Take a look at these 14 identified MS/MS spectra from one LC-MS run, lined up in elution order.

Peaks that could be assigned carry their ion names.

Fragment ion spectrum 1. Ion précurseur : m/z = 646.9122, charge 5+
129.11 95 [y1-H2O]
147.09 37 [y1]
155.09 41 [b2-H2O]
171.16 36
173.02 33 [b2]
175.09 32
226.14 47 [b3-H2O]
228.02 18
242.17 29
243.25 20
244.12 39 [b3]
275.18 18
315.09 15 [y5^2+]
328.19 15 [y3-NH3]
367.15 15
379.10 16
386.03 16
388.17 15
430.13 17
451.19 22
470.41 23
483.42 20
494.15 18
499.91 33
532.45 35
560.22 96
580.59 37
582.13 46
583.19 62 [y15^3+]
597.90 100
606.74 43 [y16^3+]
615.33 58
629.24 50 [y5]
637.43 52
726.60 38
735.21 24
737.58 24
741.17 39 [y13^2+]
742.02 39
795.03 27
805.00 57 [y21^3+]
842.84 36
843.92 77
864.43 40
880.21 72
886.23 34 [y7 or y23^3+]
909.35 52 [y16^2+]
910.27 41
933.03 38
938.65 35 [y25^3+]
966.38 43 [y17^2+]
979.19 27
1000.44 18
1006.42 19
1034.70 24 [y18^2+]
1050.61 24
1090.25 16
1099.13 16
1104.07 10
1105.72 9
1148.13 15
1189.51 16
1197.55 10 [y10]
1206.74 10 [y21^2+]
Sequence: ATASSSAQDTDQHLAEHEGPPLTEQRQPTK
Estimated probability: 99%
Modified residues: none; Calculated monoisotopic mass: 3229.5236 Da; Neutral mass: 3229.525 Da

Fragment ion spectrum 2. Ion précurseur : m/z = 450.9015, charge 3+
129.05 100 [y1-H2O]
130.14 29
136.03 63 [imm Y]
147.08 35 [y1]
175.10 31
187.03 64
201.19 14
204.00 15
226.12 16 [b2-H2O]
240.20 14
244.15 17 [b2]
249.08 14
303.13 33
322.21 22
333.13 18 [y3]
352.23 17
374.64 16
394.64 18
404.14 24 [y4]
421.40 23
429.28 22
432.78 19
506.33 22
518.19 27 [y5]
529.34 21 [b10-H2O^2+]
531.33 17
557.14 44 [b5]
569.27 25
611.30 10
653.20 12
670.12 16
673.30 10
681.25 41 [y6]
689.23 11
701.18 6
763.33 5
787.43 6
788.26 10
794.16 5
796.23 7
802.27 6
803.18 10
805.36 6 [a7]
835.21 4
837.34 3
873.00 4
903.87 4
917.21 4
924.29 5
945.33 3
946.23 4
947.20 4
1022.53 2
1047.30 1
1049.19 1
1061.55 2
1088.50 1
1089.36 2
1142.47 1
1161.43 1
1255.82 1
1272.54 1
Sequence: KDAEILYNAGEK
Estimated probability: 99%
Modified residues: none; Calculated monoisotopic mass: 1349.6827 Da; Neutral mass: 1349.683 Da

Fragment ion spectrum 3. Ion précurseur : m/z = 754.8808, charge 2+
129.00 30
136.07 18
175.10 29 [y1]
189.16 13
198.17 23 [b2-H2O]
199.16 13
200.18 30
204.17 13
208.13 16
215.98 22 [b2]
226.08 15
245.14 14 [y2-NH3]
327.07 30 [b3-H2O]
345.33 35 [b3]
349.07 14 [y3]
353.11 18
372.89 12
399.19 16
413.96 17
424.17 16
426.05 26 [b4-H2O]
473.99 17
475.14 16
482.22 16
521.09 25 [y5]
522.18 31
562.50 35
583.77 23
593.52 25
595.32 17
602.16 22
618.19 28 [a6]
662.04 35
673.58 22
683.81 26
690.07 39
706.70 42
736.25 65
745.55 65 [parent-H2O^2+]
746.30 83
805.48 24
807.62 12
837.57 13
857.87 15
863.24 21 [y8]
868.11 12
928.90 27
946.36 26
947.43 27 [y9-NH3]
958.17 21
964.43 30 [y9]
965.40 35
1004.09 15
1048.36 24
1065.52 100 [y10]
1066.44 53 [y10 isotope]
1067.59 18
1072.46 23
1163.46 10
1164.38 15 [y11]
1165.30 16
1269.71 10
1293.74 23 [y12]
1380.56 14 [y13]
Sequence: QSEVTTQTLATSSR
Estimated probability: 99%
Modified residues: none; Calculated monoisotopic mass: 1507.7478 Da; Neutral mass: 1507.747 Da

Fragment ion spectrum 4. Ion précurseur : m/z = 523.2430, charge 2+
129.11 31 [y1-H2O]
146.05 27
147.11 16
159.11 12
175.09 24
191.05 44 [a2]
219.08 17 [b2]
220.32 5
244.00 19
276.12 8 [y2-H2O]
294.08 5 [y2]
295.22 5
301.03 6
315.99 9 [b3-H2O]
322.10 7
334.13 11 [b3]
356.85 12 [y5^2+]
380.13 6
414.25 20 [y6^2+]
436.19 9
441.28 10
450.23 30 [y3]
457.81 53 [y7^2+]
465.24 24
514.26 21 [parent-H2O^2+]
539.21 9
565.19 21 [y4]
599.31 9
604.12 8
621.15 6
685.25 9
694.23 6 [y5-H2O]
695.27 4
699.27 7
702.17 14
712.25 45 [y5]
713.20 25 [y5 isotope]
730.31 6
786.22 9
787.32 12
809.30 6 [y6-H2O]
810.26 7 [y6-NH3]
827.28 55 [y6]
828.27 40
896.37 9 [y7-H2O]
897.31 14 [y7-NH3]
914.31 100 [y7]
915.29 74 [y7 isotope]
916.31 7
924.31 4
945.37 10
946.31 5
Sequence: MSDFDRFK
Estimated probability: 99%
Modified residues: none; Calculated monoisotopic mass: 1044.4699 Da; Neutral mass: 1044.471 Da

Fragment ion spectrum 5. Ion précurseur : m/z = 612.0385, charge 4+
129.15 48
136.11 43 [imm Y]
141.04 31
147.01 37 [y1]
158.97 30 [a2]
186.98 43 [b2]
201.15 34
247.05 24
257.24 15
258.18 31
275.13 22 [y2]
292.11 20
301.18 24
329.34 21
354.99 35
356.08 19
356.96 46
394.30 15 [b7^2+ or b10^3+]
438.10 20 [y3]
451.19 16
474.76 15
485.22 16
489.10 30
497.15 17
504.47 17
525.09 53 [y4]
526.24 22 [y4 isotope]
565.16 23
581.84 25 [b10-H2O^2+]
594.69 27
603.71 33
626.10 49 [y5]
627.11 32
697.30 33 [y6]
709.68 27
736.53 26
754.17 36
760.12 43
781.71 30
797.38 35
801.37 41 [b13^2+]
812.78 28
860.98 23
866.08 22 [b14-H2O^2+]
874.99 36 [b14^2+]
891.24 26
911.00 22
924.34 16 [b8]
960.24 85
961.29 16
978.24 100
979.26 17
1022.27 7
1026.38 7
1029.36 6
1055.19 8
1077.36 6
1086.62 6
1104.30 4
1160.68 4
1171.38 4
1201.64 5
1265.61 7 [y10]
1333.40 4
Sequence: GELSEDRHKQYEEFATSYQK
Estimated probability: 98%
Modified residues: none; Calculated monoisotopic mass: 2444.1244 Da; Neutral mass: 2444.125 Da

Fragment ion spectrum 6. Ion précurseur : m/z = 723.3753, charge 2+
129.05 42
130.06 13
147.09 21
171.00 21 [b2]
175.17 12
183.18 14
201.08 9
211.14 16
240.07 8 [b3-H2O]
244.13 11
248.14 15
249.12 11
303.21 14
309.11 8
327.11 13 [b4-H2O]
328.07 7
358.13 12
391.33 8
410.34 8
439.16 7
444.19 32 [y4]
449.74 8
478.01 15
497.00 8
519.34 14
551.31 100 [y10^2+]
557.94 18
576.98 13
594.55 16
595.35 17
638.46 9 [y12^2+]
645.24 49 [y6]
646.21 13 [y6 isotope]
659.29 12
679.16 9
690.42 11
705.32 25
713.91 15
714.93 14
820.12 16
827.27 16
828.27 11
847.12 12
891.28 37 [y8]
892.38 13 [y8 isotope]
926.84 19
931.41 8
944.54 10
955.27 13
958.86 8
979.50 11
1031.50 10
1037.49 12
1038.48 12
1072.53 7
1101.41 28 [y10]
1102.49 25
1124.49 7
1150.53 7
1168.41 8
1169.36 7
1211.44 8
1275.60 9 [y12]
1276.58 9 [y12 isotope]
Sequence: VASSPIM[Oxidation]VSNPATR
Estimated probability: 99%
Modified residues: oxidation on M7; Calculated monoisotopic mass: 1444.7344 Da; Neutral mass: 1444.736 Da

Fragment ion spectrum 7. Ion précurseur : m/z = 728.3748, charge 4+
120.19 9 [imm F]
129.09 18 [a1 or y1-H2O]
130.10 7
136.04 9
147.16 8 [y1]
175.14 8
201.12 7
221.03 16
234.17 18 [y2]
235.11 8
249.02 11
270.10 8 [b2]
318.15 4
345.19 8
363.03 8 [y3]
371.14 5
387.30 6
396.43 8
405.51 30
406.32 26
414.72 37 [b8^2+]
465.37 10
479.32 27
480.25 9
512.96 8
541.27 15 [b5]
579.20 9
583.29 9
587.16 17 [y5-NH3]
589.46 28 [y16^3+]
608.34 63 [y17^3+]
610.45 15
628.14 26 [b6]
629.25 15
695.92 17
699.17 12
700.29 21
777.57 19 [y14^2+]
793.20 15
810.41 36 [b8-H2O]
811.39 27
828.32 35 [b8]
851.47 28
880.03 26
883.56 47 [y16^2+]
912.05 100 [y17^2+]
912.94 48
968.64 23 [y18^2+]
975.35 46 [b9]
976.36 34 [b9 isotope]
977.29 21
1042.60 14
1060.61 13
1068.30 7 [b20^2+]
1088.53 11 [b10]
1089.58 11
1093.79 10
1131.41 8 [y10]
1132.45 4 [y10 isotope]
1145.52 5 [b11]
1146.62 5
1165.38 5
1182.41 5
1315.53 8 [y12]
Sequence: RLAAESVTFIGPDTHAIHAM[Oxidation]GDKIESK
Estimated probability: 99%
Modified residues: oxidation on M20; Calculated monoisotopic mass: 2909.4705 Da; Neutral mass: 2909.470 Da

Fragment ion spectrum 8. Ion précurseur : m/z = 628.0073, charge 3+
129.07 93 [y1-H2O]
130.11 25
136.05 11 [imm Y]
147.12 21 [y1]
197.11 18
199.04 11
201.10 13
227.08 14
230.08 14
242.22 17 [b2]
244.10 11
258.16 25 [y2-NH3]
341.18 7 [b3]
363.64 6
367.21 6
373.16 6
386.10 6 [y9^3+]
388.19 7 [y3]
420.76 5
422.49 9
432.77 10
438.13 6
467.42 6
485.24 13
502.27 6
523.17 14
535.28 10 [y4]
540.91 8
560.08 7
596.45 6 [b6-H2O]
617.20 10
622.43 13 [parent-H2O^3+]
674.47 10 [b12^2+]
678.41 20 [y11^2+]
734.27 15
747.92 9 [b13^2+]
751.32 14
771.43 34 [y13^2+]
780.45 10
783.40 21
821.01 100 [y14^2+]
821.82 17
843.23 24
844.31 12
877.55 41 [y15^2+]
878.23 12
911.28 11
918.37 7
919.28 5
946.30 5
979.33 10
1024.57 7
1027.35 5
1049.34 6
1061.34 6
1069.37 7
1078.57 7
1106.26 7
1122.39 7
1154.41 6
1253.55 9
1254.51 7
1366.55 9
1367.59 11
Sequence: KIVADSIRDEYGFLQK
Estimated probability: 90%
Modified residues: none; Calculated monoisotopic mass: 1880.9996 Da; Neutral mass: 1881.000 Da

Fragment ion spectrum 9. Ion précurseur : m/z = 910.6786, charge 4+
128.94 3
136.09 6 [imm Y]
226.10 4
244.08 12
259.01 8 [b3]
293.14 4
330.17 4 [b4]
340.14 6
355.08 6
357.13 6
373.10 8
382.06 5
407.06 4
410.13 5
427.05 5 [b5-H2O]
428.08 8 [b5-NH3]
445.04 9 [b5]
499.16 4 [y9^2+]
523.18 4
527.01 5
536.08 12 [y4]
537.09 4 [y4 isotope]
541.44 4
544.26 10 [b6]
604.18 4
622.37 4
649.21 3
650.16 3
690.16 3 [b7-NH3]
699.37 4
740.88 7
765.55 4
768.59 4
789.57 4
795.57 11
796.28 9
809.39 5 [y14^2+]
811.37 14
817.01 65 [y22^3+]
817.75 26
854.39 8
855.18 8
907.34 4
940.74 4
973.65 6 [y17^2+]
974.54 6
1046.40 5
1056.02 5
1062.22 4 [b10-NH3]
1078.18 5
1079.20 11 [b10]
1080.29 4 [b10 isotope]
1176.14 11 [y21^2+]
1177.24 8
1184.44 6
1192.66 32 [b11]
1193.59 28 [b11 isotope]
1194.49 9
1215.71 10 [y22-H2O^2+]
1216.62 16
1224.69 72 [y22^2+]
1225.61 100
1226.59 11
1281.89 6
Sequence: SGNADVYENEIPGGQYTNLHFQAHSM[Oxidation]GLGNKFK
Estimated probability: 90%
Modified residues: oxidation on M26; Calculated monoisotopic mass: 3638.6848 Da; Neutral mass: 3638.685 Da

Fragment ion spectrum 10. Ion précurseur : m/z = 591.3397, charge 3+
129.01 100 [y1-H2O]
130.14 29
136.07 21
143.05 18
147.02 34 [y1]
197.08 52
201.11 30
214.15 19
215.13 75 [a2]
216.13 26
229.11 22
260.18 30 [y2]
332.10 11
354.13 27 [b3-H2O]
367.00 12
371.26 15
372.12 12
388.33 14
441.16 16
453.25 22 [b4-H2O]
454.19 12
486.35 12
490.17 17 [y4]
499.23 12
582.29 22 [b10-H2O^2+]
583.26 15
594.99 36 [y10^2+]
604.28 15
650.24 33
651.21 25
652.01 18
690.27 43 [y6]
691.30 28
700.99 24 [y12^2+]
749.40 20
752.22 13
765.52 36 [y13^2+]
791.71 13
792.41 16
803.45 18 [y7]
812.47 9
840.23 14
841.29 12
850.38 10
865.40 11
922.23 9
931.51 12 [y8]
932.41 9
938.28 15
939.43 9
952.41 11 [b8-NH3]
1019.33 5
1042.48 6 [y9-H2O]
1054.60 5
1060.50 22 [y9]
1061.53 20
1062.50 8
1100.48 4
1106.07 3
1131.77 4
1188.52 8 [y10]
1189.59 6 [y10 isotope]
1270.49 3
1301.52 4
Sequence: EIEVLKEQIVTTEIK
Estimated probability: 99%
Modified residues: none; Calculated monoisotopic mass: 1770.9979 Da; Neutral mass: 1770.997 Da

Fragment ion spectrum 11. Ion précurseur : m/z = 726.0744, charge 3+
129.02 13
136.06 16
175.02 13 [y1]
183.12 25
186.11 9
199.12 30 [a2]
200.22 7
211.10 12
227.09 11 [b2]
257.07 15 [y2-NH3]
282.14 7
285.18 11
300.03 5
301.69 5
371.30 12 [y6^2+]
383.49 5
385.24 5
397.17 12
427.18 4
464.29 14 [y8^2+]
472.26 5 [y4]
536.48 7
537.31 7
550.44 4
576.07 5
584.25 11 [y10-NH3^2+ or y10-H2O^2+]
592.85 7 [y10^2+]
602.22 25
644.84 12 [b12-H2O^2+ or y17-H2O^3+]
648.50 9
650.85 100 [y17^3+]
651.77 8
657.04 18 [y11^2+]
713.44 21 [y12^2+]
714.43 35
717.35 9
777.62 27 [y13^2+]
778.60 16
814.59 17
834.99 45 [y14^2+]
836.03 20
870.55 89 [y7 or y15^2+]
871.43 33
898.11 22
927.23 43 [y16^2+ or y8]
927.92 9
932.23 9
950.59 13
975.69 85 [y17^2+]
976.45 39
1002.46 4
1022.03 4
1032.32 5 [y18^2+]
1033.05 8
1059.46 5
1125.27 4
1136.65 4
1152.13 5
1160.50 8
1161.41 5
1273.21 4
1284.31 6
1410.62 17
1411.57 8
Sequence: LLPLADQIQQEGEIRPTVR
Estimated probability: 99%
Modified residues: none; Calculated monoisotopic mass: 2175.2012 Da; Neutral mass: 2175.201 Da

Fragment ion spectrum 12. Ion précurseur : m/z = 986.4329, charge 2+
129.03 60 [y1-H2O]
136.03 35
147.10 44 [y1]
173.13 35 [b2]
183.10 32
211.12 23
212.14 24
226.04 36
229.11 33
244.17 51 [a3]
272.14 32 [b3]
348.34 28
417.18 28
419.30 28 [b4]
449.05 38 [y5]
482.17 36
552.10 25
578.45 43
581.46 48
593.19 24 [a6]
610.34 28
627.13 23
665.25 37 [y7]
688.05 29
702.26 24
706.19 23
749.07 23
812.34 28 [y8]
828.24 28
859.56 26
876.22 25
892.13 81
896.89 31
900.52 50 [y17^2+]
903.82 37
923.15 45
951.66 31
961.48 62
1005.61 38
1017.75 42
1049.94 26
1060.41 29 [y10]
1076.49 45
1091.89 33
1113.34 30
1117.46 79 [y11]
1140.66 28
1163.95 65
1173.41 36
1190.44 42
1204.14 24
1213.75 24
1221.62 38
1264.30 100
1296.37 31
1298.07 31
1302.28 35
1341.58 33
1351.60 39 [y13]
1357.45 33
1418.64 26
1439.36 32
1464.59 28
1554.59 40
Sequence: TAVM[Oxidation]DSSFGTFFSETGSGK
Estimated probability: 99%
Modified residues: oxidation on M4; Calculated monoisotopic mass: 1970.8568 Da; Neutral mass: 1970.851 Da

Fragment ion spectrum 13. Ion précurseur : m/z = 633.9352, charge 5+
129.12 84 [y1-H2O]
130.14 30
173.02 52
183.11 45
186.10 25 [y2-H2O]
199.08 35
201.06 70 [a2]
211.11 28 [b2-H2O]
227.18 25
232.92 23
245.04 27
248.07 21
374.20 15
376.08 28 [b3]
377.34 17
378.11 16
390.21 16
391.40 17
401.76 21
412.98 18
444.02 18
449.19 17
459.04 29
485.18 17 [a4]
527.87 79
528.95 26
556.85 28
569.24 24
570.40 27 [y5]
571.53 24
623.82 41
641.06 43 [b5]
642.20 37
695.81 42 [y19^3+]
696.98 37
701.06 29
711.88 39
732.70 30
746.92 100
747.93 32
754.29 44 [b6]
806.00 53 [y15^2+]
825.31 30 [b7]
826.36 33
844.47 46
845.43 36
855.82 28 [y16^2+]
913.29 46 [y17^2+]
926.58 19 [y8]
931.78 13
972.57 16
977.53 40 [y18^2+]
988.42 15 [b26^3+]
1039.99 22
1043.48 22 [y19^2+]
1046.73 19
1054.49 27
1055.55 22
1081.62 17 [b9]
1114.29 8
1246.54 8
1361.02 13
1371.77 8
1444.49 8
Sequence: [Acetyl]-SVFHQLAQQMEDVSGDRGVLKEVIRPGK
Estimated probability: 99%
Modified residues: acetylation on the N-terminus; Calculated monoisotopic mass: 3164.6401 Da; Neutral mass: 3164.640 Da

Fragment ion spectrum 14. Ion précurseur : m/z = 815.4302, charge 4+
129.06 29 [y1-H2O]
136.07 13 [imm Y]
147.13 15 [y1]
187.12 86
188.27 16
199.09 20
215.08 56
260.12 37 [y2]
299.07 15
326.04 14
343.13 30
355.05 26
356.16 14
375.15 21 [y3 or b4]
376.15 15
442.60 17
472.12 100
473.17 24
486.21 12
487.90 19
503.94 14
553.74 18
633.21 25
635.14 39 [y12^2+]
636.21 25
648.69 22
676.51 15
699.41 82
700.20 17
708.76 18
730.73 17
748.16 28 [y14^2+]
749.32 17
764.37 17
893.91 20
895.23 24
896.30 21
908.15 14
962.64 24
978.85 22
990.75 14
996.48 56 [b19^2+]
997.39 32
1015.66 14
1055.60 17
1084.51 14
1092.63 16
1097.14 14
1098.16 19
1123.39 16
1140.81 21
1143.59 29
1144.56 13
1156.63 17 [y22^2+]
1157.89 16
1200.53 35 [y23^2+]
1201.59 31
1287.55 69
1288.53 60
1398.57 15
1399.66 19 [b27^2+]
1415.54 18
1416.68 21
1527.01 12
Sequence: GLGFLLQMSFGVICNAIILAAYLVADCSDIK
Estimated probability: 90%
Modified residues: none; Calculated monoisotopic mass: 3257.6902 Da; Neutral mass: 3257.692 Da

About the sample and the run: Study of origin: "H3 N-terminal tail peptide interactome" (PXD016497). Taxonomy: Xenopus laevis. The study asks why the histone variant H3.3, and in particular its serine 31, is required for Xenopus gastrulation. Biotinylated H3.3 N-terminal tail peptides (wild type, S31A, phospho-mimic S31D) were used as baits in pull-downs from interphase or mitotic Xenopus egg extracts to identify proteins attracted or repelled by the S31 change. Conditions of this sample: material: egg extract; extract: biotinylated H3.3 N-terminal tail peptide pull-down, streptavidin beads. Cleavage enzyme: trypsin. MS2 spectra: HCD, acquired on Orbitrap Fusion. Expect fragment mass errors of up to 0.5 m/z.